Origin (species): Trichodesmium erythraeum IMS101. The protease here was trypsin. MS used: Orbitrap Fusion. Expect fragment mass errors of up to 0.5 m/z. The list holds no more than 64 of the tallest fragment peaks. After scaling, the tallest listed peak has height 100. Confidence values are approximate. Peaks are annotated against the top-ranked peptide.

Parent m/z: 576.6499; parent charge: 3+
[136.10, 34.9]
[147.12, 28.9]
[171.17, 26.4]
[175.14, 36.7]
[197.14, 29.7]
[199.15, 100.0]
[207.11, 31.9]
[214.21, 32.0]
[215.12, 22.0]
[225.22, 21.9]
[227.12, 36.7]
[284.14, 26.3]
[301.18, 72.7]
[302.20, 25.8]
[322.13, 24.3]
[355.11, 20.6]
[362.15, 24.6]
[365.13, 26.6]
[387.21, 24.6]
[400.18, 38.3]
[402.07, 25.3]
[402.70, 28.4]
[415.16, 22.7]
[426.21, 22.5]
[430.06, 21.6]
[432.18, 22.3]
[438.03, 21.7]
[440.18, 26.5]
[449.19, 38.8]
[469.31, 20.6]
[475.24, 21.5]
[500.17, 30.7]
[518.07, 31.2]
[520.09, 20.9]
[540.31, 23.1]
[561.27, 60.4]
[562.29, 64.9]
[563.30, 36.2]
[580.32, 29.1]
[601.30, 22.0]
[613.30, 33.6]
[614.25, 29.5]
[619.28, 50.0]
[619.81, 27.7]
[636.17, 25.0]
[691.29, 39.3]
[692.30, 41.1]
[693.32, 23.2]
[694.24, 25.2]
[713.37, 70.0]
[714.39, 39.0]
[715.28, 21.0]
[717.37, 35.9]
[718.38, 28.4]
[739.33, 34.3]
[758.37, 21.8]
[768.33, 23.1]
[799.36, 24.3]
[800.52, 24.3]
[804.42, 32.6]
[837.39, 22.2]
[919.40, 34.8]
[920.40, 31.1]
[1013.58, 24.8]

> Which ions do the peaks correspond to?
- 175.14: y1 +R
- 449.19: y3 +HH
- 562.29: y4 +L
- 691.29: y5 +E
- 804.42: y6 +I
- 402.70: y6^2
- 919.40: y7 +D
- 800.52: y13^2
- 432.18: y3-NH3
- 362.15: b3-NH3
- 580.32: b5-NH3
- 768.33: b13-H2O^2
- 214.21: a2

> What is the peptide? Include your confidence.
QLHFALVDIELHHR
Match probability: 0.99

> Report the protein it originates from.
oligopeptidase A (Tery_4649, Q10VV5), residues 566 to 579.